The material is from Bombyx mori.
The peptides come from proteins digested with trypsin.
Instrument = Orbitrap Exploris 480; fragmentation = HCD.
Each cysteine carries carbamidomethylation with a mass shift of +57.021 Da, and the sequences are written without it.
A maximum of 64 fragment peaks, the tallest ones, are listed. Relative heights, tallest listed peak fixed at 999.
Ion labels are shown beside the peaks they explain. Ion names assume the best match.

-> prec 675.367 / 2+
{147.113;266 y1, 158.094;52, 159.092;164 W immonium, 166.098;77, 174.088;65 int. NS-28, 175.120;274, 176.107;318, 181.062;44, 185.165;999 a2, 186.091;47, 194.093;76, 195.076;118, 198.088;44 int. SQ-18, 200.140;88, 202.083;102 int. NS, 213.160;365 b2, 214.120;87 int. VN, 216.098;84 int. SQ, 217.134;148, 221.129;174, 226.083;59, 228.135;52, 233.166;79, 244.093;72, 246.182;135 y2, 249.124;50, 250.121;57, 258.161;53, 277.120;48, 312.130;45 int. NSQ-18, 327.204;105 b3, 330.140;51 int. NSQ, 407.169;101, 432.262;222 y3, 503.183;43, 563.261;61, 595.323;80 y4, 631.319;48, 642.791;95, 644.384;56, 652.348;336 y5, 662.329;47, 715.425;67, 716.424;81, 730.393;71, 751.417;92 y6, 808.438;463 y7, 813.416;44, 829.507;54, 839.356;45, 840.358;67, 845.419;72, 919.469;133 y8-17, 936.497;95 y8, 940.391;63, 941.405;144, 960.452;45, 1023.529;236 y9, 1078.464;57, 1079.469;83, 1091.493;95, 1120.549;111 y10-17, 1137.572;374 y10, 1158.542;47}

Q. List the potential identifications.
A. LVNSQGVGYWVK - near certain

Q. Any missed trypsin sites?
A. No.

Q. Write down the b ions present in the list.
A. b2 and b3.